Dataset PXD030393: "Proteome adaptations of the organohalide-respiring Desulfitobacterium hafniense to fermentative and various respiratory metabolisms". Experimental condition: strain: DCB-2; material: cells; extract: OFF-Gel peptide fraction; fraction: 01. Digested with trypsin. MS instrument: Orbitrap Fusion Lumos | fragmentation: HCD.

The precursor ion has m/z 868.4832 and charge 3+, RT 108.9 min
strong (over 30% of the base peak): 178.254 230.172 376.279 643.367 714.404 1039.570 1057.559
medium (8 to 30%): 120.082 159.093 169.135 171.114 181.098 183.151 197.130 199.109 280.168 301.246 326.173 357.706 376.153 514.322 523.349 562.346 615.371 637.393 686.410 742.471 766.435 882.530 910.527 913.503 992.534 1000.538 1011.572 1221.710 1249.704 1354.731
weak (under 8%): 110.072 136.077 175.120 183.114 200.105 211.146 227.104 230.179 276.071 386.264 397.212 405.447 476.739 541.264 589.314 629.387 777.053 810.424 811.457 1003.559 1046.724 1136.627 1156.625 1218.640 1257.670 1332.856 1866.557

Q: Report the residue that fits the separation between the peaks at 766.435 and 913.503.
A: With a residue mass of 147.068, phenylalanine (F) matches the gap of 147.068.

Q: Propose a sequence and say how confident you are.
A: (tmt)-VGQEAPVEPLPTVGSFENFK(tmt) (0.99)

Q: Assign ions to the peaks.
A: imm. F = 120.082, int(PV-CO) = 169.135, int(PT-CO) = 171.114, int(PT-H2O) = 181.098, int(PL-CO) = 183.151, int(PV) = 197.130, int(PT) = 199.109, int(PL) = 211.146, int(EP) = 227.104, intact tag = 230.172, a(1) = 301.246, int(PVE) = 326.173, y(1) = 376.279, b(2) = 386.264, int(EAPV) = 397.212, b(3) = 514.322, y(2) = 523.349, a(4) = 615.371, y(3) = 637.393, b(4) = 643.367, a(5) = 686.410, b(5) = 714.404, y(4) = 766.435, b(6) = 811.457, a(7) = 882.530, b(7) = 910.527, y(5) = 913.503, y(6) = 1000.538, a(8) = 1011.572, b(8) = 1039.570, y(7) = 1057.559, b(9) = 1136.627, y(8) = 1156.625, a(10) = 1221.710, b(10) = 1249.704, y(9) = 1257.670, y(10) = 1354.731

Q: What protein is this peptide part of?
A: Secreted protein (Dhaf_3465, B8FQ22), residues 45 to 64.

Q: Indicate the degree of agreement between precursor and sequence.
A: We calculate m/z 868.4756, so the error is +8.8 ppm.